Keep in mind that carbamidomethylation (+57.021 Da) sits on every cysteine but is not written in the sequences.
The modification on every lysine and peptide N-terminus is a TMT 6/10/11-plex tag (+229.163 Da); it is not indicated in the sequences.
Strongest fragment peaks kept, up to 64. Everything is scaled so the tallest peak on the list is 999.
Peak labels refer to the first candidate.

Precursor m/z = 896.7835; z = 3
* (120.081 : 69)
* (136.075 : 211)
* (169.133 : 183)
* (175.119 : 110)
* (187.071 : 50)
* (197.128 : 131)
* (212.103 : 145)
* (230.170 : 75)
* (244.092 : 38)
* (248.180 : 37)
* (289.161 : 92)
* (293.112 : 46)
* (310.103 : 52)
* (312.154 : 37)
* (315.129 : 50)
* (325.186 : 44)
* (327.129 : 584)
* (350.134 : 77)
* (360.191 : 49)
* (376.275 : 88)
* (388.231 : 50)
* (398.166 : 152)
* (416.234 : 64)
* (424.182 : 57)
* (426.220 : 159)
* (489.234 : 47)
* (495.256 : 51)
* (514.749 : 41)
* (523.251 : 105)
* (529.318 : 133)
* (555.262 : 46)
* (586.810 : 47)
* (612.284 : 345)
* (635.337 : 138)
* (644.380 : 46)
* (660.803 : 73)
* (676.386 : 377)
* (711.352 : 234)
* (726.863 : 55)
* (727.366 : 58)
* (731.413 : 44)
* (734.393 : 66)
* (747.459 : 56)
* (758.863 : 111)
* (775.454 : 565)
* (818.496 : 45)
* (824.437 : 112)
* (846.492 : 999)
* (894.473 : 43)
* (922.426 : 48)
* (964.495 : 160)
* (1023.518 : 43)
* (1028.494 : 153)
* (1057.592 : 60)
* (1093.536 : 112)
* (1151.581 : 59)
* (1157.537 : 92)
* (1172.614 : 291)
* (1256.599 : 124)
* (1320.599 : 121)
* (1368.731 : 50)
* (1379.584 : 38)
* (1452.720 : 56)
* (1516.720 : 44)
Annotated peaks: 120.081 F immonium, 136.075 Y immonium, 169.133 internal PV-CO, 175.119 y1, 187.071 internal EG, 197.128 internal PV, 212.103 internal PN, 230.170 intact tag, 289.161 y2, 293.112 internal YE, 312.154 internal DPV, 327.129 internal PND, 350.134 internal YEG, 360.191 internal PVY, 398.166 internal APND, 416.234 b2, 424.182 internal PNDP, 426.220 y3, 489.234 internal PVYE, 514.749 y9(2+), 523.251 internal PNDPV, 529.318 b3, 555.262 y4, 612.284 y5, 660.803 y11(2+), 676.386 b4, 711.352 y6, 726.863 y13-CH4SO(2+), 727.366 y13-CH4SO(2+) iso1, 747.459 a5, 758.863 y13(2+), 775.454 b5, 818.496 a6, 824.437 y7, 846.492 b6, 964.495 y9-CH4SO, 1028.494 y9, 1057.592 b8, 1093.536 y10-CH4SO, 1157.537 y10, 1172.614 b9, 1256.599 y11-CH4SO, 1320.599 y11, 1368.731 b11, 1452.720 y13-CH4SO, 1516.720 y13
ID: GELFVAPNDPVYEGM[Oxidation]IVGEHNR (firm, 99%)
Mods: oxidation on M15
Molecular formula: C116[13C]4H183N30[15N]O37S
Precursor error: +2.6 ppm
Matched intensity: 88%
Cleavages seen: 17 of 21
Protein: Large ribosomal subunit assembly factor BipA (typA, A0A6P1ZH34)
Precursor neutral mass: 2687.329 Da

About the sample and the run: The origin of the sample is Oceanidesulfovibrio marinus. Sample details: run type: fraction series; strain: CS1; material: cells. The enzyme used for digestion was trypsin. Fragmentation by HCD; spectra measured on Q Exactive Plus.